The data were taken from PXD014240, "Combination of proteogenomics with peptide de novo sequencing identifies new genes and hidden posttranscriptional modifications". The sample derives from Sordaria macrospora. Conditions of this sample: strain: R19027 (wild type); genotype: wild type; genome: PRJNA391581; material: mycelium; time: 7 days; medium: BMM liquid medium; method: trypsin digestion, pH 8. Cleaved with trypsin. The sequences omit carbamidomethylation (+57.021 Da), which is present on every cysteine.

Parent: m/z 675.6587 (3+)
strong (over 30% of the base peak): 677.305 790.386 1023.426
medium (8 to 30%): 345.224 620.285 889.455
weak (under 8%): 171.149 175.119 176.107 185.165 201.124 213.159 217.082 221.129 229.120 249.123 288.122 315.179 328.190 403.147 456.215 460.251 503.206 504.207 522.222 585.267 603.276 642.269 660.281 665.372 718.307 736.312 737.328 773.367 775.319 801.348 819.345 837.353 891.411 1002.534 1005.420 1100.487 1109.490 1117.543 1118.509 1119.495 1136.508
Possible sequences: {"FTDGTVDTADIVIGCDGIR": "99%"}
Theoretical neutral mass: 2023.9521 Da | Explained intensity: 91% | Bond coverage: 11 of 18 | Protein: FAD-binding domain-containing protein (SMACR_07304, A0A8S8ZJW4) | Protein's organism: Sordaria macrospora | Measured neutral mass: 2023.954 Da | Residues whose order the peaks leave open: F1-T2, D3-T5, V6-D7, T8-D10, G17-I18
Annotated peaks: y1 175.12, int IV-CO 185.17, int TV 201.12, int IV 213.16, int TD 217.08, a2 221.13, int DI 229.12, b2 249.12, y3 345.22, int DTAD 403.15, y4 460.25, b5-H2O 504.21, b5 522.22, b6-H2O 603.28, y5 620.29, y6-NH3 660.28, y6 677.31, b7-H2O 718.31, b7 736.31, y7-NH3 773.37, y7 790.39, b8-H2O 819.35, y8 889.46, y9 1002.53, b10-H2O 1005.42, b10 1023.43, b11 1136.51